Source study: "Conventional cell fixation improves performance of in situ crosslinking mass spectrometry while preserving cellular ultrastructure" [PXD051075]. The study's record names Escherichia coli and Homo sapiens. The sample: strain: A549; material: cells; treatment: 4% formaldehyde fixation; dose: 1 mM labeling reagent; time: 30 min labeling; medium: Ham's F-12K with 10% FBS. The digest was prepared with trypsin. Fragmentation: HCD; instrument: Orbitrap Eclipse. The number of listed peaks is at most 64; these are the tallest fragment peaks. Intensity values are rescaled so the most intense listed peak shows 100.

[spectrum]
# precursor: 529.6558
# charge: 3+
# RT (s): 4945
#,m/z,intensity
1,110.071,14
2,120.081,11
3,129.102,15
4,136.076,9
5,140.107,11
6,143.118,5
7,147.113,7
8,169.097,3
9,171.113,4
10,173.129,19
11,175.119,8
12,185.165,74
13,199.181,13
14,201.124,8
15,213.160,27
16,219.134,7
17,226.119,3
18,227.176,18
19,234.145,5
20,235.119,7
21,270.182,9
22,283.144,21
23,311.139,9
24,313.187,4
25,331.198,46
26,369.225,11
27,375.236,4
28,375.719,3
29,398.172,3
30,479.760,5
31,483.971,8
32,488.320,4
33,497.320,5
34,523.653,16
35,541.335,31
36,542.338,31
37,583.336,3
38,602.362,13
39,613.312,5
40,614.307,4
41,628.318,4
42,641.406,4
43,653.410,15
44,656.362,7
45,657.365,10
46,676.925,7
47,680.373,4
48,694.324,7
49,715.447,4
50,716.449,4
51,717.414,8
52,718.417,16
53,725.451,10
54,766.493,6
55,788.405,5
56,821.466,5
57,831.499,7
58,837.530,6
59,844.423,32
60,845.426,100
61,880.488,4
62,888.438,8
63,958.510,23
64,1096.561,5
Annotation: 110.07 -> H immonium | 120.08 -> F immonium | 175.12 -> y1 | 235.12 -> b2 | 369.23 -> y3 | 375.24 -> y7-NH3++ | 375.72 -> b6++ | 483.97 -> y13+++ | 497.32 -> y4 | 523.65 -> precursor-H2O+++ | 641.41 -> y11++ | 653.41 -> y6 | 676.93 -> y12++ | 725.45 -> y13++ | 766.49 -> y7 | 821.47 -> b7 | 837.53 -> y8
Plausible peptides:
* HPALFK[Propionyl]AIGVKPPR, likely
Measured neutral mass: 1585.946 Da